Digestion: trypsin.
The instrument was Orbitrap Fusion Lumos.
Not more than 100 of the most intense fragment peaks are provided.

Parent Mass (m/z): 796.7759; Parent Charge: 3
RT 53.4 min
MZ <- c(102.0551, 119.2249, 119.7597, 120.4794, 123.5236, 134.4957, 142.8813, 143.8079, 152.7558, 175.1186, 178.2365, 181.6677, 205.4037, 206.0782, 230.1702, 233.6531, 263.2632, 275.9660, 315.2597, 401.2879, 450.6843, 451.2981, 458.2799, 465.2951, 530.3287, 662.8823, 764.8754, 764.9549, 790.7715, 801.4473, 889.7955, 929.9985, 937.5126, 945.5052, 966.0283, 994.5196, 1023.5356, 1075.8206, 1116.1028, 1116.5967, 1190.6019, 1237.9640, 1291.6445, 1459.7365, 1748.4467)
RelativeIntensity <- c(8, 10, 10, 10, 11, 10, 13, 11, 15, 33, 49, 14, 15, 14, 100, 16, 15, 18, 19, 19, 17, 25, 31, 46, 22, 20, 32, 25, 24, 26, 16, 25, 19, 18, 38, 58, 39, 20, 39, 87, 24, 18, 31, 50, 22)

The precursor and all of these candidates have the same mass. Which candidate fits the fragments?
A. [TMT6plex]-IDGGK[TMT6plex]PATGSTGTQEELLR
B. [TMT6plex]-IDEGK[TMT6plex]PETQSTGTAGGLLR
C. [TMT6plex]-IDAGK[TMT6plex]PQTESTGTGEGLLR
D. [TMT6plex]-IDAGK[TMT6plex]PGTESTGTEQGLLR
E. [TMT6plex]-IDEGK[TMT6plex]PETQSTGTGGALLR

[TMT6plex]-IDGGK[TMT6plex]PATGSTGTQEELLR (A).

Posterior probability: 99%
Fragment annotation:
- 102.0551: E immonium
- 175.1186: y1
- 230.1702: intact tag
- 315.2597: a1
- 401.2879: y3
- 458.2799: b2
- 465.2951: b5 2+
- 530.3287: y4
- 662.8823: b10-H2O 2+
- 790.7715: p-H2O 3+
- 801.4473: b13 2+
- 929.9985: b15 2+
- 937.5126: y16 2+
- 945.5052: y8
- 966.0283: y17 2+
- 994.5196: b16 2+
- 1023.5356: y18 2+
- 1190.6019: y11
- 1291.6445: y12
- 1459.7365: y14